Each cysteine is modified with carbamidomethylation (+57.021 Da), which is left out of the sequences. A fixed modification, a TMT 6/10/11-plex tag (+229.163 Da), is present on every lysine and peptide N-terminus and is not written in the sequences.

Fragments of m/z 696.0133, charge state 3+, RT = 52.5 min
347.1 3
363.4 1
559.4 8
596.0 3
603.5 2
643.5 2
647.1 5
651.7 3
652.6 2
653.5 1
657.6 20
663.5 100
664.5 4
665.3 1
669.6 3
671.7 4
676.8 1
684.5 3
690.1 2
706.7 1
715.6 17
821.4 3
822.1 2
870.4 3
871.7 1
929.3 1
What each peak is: 347.1 [y3 +TAR]; 870.4 [b14²⁺]; 671.7 [b11-H2O²⁺]; 715.6 [b12-H3PO4²⁺]; 821.4 [b14-H3PO4²⁺]; 663.5 [precursor-H3PO4³⁺]; 690.1 [precursor-H2O³⁺]
Assignment: PLREPGSSHLGS[Phospho]PDTAR
Posterior probability: 40%
Runners-up: PLREPGSS[Phospho]HLGSPDTAR (confidence 20%); PLREPGS[Phospho]SHLGSPDTAR (confidence 15%)
The site of the modification is ambiguous.
Neutral mass: 2085.018 Da

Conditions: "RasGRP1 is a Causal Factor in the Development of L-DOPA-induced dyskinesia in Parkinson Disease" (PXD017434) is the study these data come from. The sample derives from Mus musculus. Experimental condition: material: striatum; treatment: L-DOPA; extract: phosphopeptide enrichment (Fe-NTA). enzyme=trypsin. The spectra come from Orbitrap Fusion, and fragmentation was by CID. Low-resolution MS/MS; allow 0.5 m/z on fragment masses.